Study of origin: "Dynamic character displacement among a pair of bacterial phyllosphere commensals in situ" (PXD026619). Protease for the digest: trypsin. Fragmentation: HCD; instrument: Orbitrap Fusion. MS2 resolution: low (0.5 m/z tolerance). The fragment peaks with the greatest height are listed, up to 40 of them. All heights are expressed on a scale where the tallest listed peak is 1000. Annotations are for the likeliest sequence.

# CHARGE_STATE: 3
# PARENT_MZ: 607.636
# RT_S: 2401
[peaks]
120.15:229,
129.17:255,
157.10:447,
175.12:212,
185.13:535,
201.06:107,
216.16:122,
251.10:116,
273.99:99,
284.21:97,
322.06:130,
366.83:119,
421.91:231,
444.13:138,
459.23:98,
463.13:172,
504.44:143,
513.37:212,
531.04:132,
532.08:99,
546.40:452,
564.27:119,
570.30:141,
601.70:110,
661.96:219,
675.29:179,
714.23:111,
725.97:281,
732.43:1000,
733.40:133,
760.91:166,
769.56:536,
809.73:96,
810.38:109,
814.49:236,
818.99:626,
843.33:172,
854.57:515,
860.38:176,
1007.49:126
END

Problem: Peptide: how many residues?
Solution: Residue count: 16.

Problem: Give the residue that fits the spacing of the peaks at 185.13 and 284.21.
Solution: The residue mass of valine (V) is 99.07, which matches the gap of 99.08.

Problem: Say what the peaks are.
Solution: {"y1": 175.12, "y2": 322.06, "y3": 459.23, "y5": 675.29, "y6": 732.43, "y6++": 366.83, "y7": 860.38, "y8": 1007.49, "y8++": 504.44, "y11++": 661.96, "y12++": 725.97, "y13++": 769.56, "y13+++": 513.37, "y14++": 818.99, "y15++": 854.57, "b2": 185.13, "b3": 284.21, "b6": 570.30, "b8": 814.49, "a2 or y1-H2O": 157.10, "y4 or y14+++": 546.40, "precursor-H2O+++": 601.70, "imm(F)": 120.15, "y6 isotope": 733.40}

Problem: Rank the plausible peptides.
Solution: LAVSKAEDFQGESHFR 0.99

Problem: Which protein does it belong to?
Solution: 2-oxoglutarate dehydrogenase E1 component (HKX05_14810, A0A7Y7UR48, Sphingomonas sanguinis), residues 820 to 835 (not unique: other genes encoding it, 2).

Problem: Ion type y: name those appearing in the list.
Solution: y1, y2, y3, y5, y6, y7, y8, y11, y12, y13, y14 and y15.

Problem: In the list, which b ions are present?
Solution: b2, b3, b6 and b8.

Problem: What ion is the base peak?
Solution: At m/z 732.43: y6, corresponding to the last 6 residues (GESHFR), charge 1+.